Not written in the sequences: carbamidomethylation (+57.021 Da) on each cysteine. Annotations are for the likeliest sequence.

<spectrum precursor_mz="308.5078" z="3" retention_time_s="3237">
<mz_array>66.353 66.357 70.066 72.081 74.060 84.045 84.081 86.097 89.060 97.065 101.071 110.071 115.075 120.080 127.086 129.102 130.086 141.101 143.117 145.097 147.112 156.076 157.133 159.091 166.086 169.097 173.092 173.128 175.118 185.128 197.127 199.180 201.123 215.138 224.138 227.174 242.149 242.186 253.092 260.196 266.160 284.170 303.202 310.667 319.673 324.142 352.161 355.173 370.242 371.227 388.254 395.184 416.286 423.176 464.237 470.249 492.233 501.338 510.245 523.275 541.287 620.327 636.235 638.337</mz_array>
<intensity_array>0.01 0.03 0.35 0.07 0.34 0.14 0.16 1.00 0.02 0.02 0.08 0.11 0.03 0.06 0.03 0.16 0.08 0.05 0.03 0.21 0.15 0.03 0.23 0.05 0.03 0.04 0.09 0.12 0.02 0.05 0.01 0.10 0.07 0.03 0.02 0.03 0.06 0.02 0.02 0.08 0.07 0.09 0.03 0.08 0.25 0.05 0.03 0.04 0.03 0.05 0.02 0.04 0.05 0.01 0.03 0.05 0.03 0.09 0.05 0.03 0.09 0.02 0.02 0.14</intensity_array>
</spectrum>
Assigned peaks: y1 +K (147.112); y1^2 (74.060); y2 +H (284.170); y3 +W (470.249); y4 +A (541.287); y5 +P (638.337); y5^2 (319.673); b2 +TA (173.092); y1-H2O (129.102); y1-NH3 (130.086); y2-H2O (266.160); y4-H2O (523.275); a2 (145.097); internal PA-CO (141.101); internal AL-CO (157.133); internal PA (169.097); internal AL (185.128); internal WH (324.142); internal PAW (355.173); internal AWH (395.184); internal PAWH (492.233); immonium P (70.066); immonium K-NH3 (84.081); immonium L/I (86.097); immonium H (110.071); immonium W (159.091)
Possible identities: {"TALPAWHK": "near certain, 99%"}
Modifications: none
Formula: C44H66N12O10
Theoretical neutral mass: 922.5025 Da
Error: -1.0 ppm
Matched intensity: 70%
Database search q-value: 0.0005
Protein: Twinkle mtDNA helicase (Twnk, Q8CIW5)
Protein positions: 359-366
Protein's organism: Mus musculus
Neutral mass: 922.502 Da
Residues whose order the peaks leave open: T1-A2

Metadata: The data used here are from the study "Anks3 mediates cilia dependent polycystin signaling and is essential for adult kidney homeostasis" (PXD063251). The sample was sourced from Mus musculus. Anti-Anks3 immunoprecipitation with Protein G magnetic beads; SDS-PAGE, 75 kDa band excised, in-gel reduction, alkylation and trypsin digestion; nanoACQUITY C18 nanoLC, Orbitrap HCD MS/MS, label-free quantitation, triplicate injections. Experimental condition: strain: Pkd1 flox/flox; Pax8rtTA; TetOCre; material: primary kidney cell culture; extract: anti-Anks3 immunoprecipitate, 75 kDa gel band. Peptides were produced with trypsin as the protease. Instrument: Q Exactive Plus.